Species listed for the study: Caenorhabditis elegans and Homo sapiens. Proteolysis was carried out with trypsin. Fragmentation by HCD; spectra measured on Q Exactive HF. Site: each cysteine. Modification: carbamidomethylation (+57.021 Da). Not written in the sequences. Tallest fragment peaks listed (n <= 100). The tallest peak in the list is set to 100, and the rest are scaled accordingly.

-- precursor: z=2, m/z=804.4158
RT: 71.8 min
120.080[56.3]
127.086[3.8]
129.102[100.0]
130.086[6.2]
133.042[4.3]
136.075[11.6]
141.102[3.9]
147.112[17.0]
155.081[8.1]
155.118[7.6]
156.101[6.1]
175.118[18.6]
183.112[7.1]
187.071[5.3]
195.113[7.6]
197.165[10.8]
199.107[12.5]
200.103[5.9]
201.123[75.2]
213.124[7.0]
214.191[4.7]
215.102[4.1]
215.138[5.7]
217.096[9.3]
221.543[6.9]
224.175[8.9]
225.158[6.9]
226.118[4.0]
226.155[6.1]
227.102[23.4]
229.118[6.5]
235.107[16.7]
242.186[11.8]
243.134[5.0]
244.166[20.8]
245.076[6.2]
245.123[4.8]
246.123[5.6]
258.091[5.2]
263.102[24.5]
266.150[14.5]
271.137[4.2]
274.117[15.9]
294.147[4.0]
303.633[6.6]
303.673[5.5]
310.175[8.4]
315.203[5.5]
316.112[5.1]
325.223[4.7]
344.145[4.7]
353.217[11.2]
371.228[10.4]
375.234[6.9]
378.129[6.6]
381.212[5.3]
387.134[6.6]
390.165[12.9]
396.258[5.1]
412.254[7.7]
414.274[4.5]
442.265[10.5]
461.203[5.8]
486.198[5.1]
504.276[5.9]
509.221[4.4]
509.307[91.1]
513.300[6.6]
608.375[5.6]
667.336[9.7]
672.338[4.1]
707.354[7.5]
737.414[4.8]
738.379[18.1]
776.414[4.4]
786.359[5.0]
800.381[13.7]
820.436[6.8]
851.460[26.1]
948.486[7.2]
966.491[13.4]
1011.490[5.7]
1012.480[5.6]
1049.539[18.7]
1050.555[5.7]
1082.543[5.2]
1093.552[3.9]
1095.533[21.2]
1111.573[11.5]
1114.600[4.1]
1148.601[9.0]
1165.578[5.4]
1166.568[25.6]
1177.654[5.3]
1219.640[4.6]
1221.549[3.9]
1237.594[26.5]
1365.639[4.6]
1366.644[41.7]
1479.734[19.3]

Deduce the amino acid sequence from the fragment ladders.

The 2+ precursor ion, m/z 804.4158, has neutral mass 1606.817 Da.

The y series is read from the C-terminus and starts from water plus a proton (19.018):
y1 175.118: +156.100 = R
y3 375.234: +200.116 = a gap, perhaps L/I + S, or T + V
y4 504.276: +129.042 = tentatively E
y5 667.336: +163.060 = Y
y6 738.379: +71.043 = A
y7 851.460: +113.081 = L/I
y8 966.491: +115.031 = D
y9 1095.533: +129.042 = E
y10 1166.568: +71.035 = A
y11 1237.594: +71.026 = A
y12 1366.644: +129.050 = E
y13 1479.734: +113.090 = L/I
Subtract the last y ion from the whole peptide (MH+): 128.09 = K

Stepping through the b ions from the N-terminus, beginning from a proton (1.007):
b2 242.186: +241.179 = a gap, perhaps K + L/I
b3 371.228: +129.042 = E
b4 442.265: +71.037 = A
b5 513.300: +71.035 = A

From these steps alone: KLEAAEDLAY[129.042 Da][200.116 Da]R. L = Leu or Ile.

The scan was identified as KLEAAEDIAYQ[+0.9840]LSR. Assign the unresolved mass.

- Q[+0.9840]: calculated 129.043, observed 129.042
- LS: calculated 200.116, observed 200.116
The peptide's calculated mass is 1606.820 Da.

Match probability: 0.99
What each peak is: y1 175.12 | y3 375.23 | y4 504.28 | y5 667.34 | y6 738.38 | y7 851.46 | y8 966.49 | y9 1095.53 | y10 1166.57 | y11 1237.59 | y12 1366.64 | y13 1479.73 | b2 242.19 | b3 371.23 | b4 442.27 | b5 513.30 | y2-NH3 245.12 | y8-H2O 948.49 | b2-H2O 224.18 | b2-NH3 225.16 | b3-H2O 353.22 | a2 214.19 | internal-AED 316.11 | Imm-Y 136.08